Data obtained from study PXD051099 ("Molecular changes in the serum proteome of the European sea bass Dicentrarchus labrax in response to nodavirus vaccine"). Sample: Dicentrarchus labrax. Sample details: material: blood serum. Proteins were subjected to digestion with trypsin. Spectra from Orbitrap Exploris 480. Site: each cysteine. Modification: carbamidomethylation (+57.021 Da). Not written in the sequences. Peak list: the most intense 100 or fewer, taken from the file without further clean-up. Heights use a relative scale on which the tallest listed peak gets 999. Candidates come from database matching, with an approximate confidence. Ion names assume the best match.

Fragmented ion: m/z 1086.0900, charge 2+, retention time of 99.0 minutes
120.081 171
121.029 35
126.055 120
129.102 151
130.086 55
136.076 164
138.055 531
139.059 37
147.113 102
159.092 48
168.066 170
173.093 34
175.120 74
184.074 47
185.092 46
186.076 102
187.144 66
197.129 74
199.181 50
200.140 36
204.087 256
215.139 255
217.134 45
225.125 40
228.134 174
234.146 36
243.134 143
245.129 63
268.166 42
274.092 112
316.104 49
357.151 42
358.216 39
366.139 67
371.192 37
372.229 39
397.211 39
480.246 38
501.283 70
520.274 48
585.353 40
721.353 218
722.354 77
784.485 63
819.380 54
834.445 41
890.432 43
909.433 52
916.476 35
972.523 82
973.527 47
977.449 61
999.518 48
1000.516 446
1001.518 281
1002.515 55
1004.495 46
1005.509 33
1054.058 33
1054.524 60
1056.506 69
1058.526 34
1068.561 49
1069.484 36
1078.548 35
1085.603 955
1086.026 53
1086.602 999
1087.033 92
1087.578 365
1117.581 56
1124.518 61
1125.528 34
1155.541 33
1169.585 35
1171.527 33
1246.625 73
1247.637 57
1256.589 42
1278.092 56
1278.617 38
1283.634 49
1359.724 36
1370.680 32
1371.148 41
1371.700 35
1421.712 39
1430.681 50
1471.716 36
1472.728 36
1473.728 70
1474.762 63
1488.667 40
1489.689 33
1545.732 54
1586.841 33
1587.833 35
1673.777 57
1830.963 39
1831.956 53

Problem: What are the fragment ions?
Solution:
- y1, 147.113
- y5, 520.274
- y9, 1004.495
- y10, 1117.581
- y11, 1246.625
- y12, 1359.724
- y14, 1586.841
- y16, 1830.963
- y17(2+), 972.523
- b2, 228.134
- y1-H2O, 129.102
- y1-NH3, 130.086
- a2, 200.140
- Imm-F, 120.081
- y11 13C, 1247.637
- y14 13C, 1587.833
- y16 13C, 1831.956

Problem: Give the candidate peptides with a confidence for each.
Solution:
1. INLPFLNLELNQELTGNTK | 99%

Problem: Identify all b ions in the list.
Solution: b2.

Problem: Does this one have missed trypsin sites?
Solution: Count: 0.

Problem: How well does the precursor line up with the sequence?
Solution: With a calculated m/z of 1086.0890, the error comes to +1.0 ppm.

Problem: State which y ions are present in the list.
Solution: y1, y5, y9, y10, y11, y12, y14, y16 and y17.